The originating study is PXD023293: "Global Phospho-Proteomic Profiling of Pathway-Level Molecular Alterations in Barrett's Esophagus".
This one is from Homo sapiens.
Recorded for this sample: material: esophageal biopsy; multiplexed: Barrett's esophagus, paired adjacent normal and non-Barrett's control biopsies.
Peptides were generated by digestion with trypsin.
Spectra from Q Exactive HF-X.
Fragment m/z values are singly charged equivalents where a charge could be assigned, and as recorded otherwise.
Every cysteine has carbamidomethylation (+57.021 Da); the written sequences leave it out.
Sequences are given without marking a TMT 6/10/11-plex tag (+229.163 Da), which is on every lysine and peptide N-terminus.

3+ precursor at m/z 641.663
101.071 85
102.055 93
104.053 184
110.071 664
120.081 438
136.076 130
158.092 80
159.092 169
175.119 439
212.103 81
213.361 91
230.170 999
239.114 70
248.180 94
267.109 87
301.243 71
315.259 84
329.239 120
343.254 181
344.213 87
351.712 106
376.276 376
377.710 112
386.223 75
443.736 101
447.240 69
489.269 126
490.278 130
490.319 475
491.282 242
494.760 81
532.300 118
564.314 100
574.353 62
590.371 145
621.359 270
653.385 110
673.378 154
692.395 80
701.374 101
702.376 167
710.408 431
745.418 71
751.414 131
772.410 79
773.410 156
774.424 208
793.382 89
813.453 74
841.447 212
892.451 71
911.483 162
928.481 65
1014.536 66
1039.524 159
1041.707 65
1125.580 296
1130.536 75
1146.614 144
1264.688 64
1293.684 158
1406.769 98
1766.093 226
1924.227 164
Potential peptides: {"LFYGMSSDTAMNK": "99%"}
Modified residues: only the fixed ones; Molecular formula: C79[13C]8H137N17[15N]2O25S2; Explained intensity: 39%; Bonds covered: 10 of 12; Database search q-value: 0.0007; Stretches of unproven order: S7-D8, M11-N12
Assignments:
immonium M 104.05
immonium F 120.08
immonium Y 136.08
cleaved tag 230.17
a1 315.26
b1 343.25
y1 376.28
b2 490.32
y3 621.36
b3 653.39
y4 692.40
b4 710.41
a5 813.45
b5 841.45
b6 928.48
b8 1130.54